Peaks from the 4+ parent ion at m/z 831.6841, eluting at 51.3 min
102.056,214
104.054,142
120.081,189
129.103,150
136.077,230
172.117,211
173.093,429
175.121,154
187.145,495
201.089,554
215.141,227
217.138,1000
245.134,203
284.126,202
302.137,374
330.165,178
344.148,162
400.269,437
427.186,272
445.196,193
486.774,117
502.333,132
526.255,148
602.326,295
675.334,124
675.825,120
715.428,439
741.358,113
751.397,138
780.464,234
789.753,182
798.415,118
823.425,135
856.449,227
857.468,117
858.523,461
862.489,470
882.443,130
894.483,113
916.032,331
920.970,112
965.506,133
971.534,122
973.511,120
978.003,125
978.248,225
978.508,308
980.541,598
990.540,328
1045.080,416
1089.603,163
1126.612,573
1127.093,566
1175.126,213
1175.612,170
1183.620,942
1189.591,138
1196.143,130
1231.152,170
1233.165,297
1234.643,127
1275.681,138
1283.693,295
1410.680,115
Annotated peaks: y1 +R at 175.121; y4 +ILT at 502.333; y13^2 at 780.464; y15^2 +GV at 858.523; y16^2 +D at 916.032; y17^2 +E at 980.541; y18^2 +E at 1045.080; y19^2 +Y at 1126.612; y19^3 at 751.397; y20^2 +N at 1183.620; y21^2 +V at 1233.165; y22^2 +T at 1283.693; b2 +AE at 201.089; b3 +T at 302.137; y17-H2O^2 at 971.534; y20-NH3^2 at 1175.126; b3-H2O at 284.126; a2 at 173.093; int. TI-CO at 187.145; int. TI at 215.141; int. ML-CO at 217.138; int. ML at 245.134; int. IDD at 344.148; int. TIDD at 445.196; immonium E at 102.056; immonium M at 104.054; immonium Y at 136.077
Peptide matches:
1) AETIDDLTVNYEEDGVMLTKELDKVILTR (90%)
Formula: C144H239N35O52S
Calculated mass: 3322.6854 Da
Mass error: +6.6 ppm
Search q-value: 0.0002
Order not fixed by the main ion series: A1-E2, I4-L7, G15-V16, M17-V25, I26-T28

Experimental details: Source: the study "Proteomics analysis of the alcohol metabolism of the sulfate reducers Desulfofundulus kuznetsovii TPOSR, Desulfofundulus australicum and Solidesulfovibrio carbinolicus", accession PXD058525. Sample details: material: cells; genotype: wild type; treatment: electron donor: ethanol; dose: 20 mM; medium: sulfate basal medium with cobalt and vitamin B12; time: mid-exponential phase. Digestion protease: trypsin. Fragmentation by HCD; spectra measured on Orbitrap Exploris 480.